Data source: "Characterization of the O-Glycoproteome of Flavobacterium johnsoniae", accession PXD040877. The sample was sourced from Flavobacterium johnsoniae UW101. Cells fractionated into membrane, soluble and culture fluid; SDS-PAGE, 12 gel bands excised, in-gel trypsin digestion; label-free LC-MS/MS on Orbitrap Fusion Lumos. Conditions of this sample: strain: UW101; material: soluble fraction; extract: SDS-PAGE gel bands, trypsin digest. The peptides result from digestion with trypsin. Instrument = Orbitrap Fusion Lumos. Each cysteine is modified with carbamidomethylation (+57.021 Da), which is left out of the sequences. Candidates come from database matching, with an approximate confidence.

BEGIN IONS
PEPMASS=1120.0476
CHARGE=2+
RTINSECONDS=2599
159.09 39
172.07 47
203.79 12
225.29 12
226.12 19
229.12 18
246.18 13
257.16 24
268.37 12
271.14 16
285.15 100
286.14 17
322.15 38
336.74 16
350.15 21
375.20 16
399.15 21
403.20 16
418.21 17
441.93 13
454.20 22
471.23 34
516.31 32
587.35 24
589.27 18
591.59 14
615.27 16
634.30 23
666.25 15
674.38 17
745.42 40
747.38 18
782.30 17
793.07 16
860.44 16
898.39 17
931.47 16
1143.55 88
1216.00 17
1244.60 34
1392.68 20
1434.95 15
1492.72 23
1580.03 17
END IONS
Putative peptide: NGIWYLTFTPDADASANGVVK
Assignment confidence: 0.99
Next best: nothing close
Modified residues: none
Elemental formula: C102H151N25O32
Precursor error: -6.7 ppm
Backbone bonds with an ion: 14 of 20
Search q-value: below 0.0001
Protein match: beta-N-acetylhexosaminidase (Fjoh_4808, A5FAG5)
Location: 622-642
Order not shown by the fragments: N1-G2, T7-F8, P10-D11, N17-V19, V20-K21
Marked peaks:
* 246.18 = y(2)
* 516.31 = y(5)
* 587.35 = y(6)
* 674.38 = y(7)
* 745.42 = y(8)
* 860.44 = y(9)
* 931.47 = y(10)
* 1143.55 = y(12)
* 1244.60 = y(13)
* 1492.72 = y(15)
* 172.07 = b(2)
* 285.15 = b(3)
* 471.23 = b(4)
* 634.30 = b(5)
* 747.38 = b(6)
* 454.20 = b(4)-NH3
* 257.16 = a(3)
* 271.14 = internal-NGV
* 322.15 = internal-WY-CO
* 350.15 = internal-WY
* 399.15 = internal-PDAD
* 159.09 = W immonium